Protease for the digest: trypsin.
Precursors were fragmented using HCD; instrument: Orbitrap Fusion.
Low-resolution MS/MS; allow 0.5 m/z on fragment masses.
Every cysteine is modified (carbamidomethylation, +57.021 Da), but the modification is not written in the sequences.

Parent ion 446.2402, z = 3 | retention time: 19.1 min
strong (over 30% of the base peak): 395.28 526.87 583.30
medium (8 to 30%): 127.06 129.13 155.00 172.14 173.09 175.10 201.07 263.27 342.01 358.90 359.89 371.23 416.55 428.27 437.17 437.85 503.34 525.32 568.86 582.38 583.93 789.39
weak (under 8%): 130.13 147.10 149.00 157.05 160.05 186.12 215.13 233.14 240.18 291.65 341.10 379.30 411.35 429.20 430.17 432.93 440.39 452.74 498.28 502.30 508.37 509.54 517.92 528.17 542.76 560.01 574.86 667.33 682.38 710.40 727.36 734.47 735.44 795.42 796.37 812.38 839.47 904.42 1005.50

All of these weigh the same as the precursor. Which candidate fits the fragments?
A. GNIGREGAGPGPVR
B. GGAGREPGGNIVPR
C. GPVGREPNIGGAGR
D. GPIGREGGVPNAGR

A
Matched b and y ions by option: 17 for A, 6 for B, 6 for C and 6 for D.

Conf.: very high, 99%
Fragment annotation: y1 175.10, y3 371.23, y3++ 186.12, y4 428.27, y5 525.32, y5++ 263.27, y6 582.38, y6++ 291.65, y8 710.40, y9 839.47, y11++ 526.87, y12++ 583.30, b2 172.14, b9 812.38, b2-NH3 155.00, b7-NH3 667.33, b9-NH3 795.42, y4 13C 429.20, b9-NH3 13C 796.37